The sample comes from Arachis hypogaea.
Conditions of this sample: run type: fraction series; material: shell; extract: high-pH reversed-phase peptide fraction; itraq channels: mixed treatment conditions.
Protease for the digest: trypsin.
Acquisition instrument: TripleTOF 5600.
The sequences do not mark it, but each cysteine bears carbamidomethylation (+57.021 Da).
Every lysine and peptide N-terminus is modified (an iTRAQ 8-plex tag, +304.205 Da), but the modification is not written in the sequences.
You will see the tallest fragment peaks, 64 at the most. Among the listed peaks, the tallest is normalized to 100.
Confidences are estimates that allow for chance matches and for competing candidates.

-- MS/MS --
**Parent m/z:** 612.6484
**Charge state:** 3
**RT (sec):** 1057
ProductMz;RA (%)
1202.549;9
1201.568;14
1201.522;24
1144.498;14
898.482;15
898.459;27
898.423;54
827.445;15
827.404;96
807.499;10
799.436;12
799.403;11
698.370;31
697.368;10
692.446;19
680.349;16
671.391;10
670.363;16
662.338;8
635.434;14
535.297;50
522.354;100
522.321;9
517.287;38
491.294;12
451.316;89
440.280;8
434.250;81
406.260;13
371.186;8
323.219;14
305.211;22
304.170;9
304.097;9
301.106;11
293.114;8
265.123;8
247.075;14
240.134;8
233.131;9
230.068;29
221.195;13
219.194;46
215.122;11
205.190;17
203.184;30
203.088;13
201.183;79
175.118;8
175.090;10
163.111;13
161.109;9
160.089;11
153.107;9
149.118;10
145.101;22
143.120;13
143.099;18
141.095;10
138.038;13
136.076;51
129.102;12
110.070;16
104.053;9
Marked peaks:
  451.32 y1
  522.35 y2
  635.43 y3
  692.45 y4
  807.50 y5
  434.25 b1
  535.30 b2
  698.37 b3
  827.40 b4
  898.46 b5
  1144.50 b7
  1201.52 b8
  517.29 b2-H2O
  680.35 b3-H2O
  406.26 a1
  670.36 a3
  247.08 MD internal
  304.10 MDG internal
  104.05 imm M
  136.08 imm Y
  305.21 intact tag
Candidates, best first:
#1 ETYEAMDGLAK | high
Modifications: only the fixed ones; Formula: C66[13C]14H130N18[15N]2O26S; Precursor error: -19.7 ppm; Bond coverage: 10 of 10; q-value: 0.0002; Organism: Arachis hypogaea